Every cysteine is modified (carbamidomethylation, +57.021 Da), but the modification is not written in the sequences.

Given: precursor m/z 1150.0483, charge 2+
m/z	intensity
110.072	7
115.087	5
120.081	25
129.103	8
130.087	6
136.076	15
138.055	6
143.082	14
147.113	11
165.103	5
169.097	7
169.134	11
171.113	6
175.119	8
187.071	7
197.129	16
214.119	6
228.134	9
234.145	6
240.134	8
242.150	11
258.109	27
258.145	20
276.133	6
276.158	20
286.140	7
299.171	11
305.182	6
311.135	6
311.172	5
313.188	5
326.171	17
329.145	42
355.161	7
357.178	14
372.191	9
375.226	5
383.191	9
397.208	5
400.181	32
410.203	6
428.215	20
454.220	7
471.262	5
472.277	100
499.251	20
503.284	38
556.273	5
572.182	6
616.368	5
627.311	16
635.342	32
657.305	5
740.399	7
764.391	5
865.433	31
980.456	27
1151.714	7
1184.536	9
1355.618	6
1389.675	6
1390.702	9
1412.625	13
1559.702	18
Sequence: AAADAVQIFGGNGFN(deam)TEYPVEK
Confidence: secure, 98%
Not ruled out: none close
Modifications: deamidation on N15; Chemical formula: C103H151N25O35; Calculated mass: 2298.0804 Da; Precursor error: +0.7 ppm; Measured neutral mass: 2298.082 Da
Matched peaks: 115.087 = a2, 120.081 = Imm-F, 129.103 = y1-H2O, 130.087 = y1-NH3, 136.076 = Imm-Y, 143.082 = b2, 147.113 = y1, 169.134 = internal PV-CO, 171.113 = internal AV, 187.071 = internal AD, 197.129 = internal PV, 214.119 = b3, 228.134 = internal VQ, 242.150 = internal QI, 258.109 = internal AAD, 258.145 = y2-H2O, 276.158 = y2, 286.140 = internal DAV, 299.171 = internal AVQ, 311.135 = b4-H2O, 326.171 = internal PVE, 329.145 = b4, 357.178 = internal ADAV, 372.191 = a5, 375.226 = y3, 400.181 = b5, 472.277 = y4, 499.251 = b6, 627.311 = b7, 635.342 = y5, 740.399 = b8, 764.391 = y6, 865.433 = y7, 980.456 = y8, 1184.536 = y10, 1355.618 = y12, 1412.625 = y13, 1559.702 = y14

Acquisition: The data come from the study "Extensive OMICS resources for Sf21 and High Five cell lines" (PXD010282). The study's record names Spodoptera frugiperda and Trichoplusia ni. Recorded for this sample: strain: Sf21; material: cells; extract: tryptic peptides, high pH reversed-phase prefractionated; method: MaxQuant Andromeda peak list, HCD FTMS. Protein cleavage by trypsin. Note that fragments of known charge are reported as if singly charged.